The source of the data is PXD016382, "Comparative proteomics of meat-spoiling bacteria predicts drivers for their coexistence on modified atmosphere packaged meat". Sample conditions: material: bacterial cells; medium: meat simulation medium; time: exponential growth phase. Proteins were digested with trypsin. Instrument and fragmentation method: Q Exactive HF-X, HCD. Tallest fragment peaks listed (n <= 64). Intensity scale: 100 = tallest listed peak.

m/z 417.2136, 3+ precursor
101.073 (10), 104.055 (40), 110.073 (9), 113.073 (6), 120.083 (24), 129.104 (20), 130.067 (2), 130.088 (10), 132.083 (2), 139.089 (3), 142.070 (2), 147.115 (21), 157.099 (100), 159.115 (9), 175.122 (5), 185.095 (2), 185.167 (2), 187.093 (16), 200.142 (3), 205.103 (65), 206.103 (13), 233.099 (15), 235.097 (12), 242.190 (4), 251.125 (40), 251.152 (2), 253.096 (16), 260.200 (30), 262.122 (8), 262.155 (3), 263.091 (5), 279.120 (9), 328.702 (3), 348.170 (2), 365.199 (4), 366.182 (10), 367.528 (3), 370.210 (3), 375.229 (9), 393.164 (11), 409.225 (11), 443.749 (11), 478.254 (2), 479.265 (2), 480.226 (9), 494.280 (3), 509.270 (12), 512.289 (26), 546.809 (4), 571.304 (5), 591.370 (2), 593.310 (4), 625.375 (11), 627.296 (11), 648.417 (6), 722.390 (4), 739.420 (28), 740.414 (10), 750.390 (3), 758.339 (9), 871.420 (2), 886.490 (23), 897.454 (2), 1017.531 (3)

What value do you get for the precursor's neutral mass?
Applying (m/z − 1.00728) × 3 yields 1248.619 Da.

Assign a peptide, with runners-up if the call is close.
TMMFNIHDLK
Conf.: high

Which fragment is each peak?
205.10 -> a2, 104.06 -> M immonium, 251.13 -> internal MF-CO, 260.20 -> y2, 739.42 -> y6, 512.29 -> y4, 120.08 -> F immonium, 886.49 -> y7, 147.12 -> y1, 129.10 -> y1-H2O, 253.10 -> internal HD, 233.10 -> b2, 235.10 -> internal MM-CO, 509.27 -> y8 2+, 443.75 -> y7 2+, 393.16 -> internal MFN, 625.38 -> y5, 130.09 -> y1-NH3, 366.18 -> internal IHD, 110.07 -> H immonium, 375.23 -> y3, 279.12 -> internal MF, 480.23 -> internal NIHD, 262.12 -> internal FN, 263.09 -> internal MM, 242.19 -> y2-H2O, 722.39 -> y6-NH3, 365.20 -> internal NIH, 494.28 -> y4-H2O, 370.21 -> y6 2+, 1017.53 -> y8, 479.27 -> internal IHDL, 251.15 -> internal IH

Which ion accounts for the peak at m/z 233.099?
m/z 233.099: b2, the first 2 residues (TM), charge 1+.